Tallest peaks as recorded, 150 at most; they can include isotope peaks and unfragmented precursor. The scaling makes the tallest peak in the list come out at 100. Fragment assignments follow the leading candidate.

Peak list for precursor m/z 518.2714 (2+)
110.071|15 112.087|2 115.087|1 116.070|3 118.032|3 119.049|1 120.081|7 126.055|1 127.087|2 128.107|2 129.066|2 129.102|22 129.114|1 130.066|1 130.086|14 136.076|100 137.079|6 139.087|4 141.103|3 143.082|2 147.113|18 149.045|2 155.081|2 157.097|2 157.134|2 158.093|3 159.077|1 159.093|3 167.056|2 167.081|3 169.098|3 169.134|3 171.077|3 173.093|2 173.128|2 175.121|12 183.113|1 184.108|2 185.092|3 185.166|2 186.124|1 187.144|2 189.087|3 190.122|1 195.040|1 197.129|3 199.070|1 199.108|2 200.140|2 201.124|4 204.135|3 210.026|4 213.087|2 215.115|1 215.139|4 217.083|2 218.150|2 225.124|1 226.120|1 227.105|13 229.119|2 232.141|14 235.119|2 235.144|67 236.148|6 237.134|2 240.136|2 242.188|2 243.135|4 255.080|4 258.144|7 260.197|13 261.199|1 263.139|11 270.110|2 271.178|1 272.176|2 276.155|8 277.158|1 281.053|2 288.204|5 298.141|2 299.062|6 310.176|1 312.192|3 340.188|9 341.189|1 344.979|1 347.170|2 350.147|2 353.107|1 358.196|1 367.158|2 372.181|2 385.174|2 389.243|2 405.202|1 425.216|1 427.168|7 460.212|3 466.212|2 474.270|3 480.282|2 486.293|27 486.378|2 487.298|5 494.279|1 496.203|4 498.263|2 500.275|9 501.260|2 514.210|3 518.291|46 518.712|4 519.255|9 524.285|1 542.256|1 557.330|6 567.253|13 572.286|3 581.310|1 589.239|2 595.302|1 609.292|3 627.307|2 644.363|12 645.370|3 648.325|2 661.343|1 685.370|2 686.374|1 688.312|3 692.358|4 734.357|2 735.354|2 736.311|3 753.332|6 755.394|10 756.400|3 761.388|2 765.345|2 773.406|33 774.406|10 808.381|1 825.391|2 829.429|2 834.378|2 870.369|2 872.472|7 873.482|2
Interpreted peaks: 129.102 is y1-H2O; 130.086 is y1-NH3; 136.076 is imm Y; 137.079 is imm Y isotope; 141.103 is internal-AP-CO; 147.113 is y1; 159.077 is internal-SA; 169.098 is internal-AP; 189.087 is internal-ES-CO; 199.070 is internal-ES-H2O; 199.108 is internal-PE-CO; 201.124 is internal-VE-CO; 215.139 is internal-EI-CO; 217.083 is internal-ES; 225.124 is internal-EI-H2O; 227.105 is internal-PE; 229.119 is internal-VE; 235.144 is a2; 236.148 is a2 isotope; 242.188 is y2-H2O; 243.135 is internal-EI; 260.197 is y2; 261.199 is y2 isotope; 263.139 is b2; 298.141 is internal-APE; 340.188 is internal-PEI; 341.189 is internal-PEI isotope; 385.174 is internal-ESAP; 389.243 is y3; 486.293 is y4; 487.298 is y4 isotope; 557.330 is y5; 644.363 is y6; 645.370 is y6 isotope; 755.394 is y7-H2O; 756.400 is y7-H2O isotope; 773.406 is y7; 774.406 is y7 isotope; 872.472 is y8; 873.482 is y8 isotope
Assignment: YVESAPEIK
Posterior probability: 99%
Not ruled out: none
Mods: none
Theoretical neutral mass: 1034.5284 Da
Precursor mass error: -0.2 ppm
Matched intensity: 55%

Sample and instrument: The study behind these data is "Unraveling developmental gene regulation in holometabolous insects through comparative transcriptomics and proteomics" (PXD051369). Sample organism: Bombyx mori. Sample details: material: whole animal; time: egg, freshly laid (white); stage: egg. Digestion enzyme: trypsin. Acquired on Orbitrap Exploris 480 with HCD.